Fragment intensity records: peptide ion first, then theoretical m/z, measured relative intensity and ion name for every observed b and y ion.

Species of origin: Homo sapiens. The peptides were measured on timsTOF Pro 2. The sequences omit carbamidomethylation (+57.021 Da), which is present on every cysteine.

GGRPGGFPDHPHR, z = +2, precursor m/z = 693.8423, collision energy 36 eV
271.151 | 148 b3; 312.178 | 130 y2; 409.231 | 271 y3; 425.226 | 253 b5; 482.247 | 278 b6; 546.290 | 1000 y4; 629.315 | 241 b7; 758.369 | 142 y6; 841.395 | 932 b9; 962.459 | 309 y8
978.454 | 167 b10; 1116.533 | 185 y10; 1212.566 | 161 b12

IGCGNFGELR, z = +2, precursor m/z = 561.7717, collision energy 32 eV
474.267 | 1000 y4; 621.336 | 200 y5; 735.378 | 190 y6; 792.400 | 343 y7; 952.431 | 362 y8; 1009.452 | 362 y9

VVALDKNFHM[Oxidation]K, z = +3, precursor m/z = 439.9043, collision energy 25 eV
294.148 | 645 y2; 410.710 | 724 y6^2; 431.207 | 631 y3; 468.224 | 460 y7^2; 524.766 | 658 y8^2; 560.284 | 526 y9^2; 578.276 | 132 y4; 609.819 | 619 y10^2; 692.318 | 671 y5; 740.430 | 1000 b7
820.413 | 684 y6; 935.440 | 171 y7

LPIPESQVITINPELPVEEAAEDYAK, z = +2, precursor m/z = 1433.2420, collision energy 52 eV
977.567 | 846 b9; 1191.698 | 423 b11; 1221.563 | 423 y11; 1305.741 | 1000 b12; 1644.921 | 423 b15